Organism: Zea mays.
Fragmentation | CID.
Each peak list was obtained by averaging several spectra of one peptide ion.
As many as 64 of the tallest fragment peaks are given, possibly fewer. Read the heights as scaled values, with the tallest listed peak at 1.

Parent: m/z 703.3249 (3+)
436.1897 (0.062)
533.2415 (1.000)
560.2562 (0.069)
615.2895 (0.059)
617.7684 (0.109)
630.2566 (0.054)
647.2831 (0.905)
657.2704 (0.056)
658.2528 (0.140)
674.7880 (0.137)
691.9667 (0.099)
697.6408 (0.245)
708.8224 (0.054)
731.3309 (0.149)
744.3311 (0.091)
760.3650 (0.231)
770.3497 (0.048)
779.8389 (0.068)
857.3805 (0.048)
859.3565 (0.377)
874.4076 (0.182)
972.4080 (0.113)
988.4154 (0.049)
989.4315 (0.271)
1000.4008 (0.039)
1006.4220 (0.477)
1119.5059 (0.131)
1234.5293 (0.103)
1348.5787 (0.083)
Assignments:
  436.19 y3
  533.24 y4
  647.28 y5
  760.37 y6
  874.41 y7
  989.43 y8
  615.29 b5
  744.33 b6
  859.36 b7
  1006.42 b8
  1119.51 b9
  560.26 b9²⁺
  1234.53 b10
  617.77 b10²⁺
  1348.58 b11
  674.79 b11²⁺
  731.33 b12²⁺
  630.26 y5-NH3
  857.38 y7-NH3
  972.41 y8-NH3
  988.42 b8-H2O
  779.84 b13-NH3²⁺
  697.64 prec-NH3³⁺
Peptide: KLEEDEDFLDNLNPC(cam)TR 0.99
Mods: carbamidomethylation on C15 | Molecular formula: C88H138N24O34S | Calculated monoisotopic mass: 2106.9528 Da | Cleavages seen: 10 of 16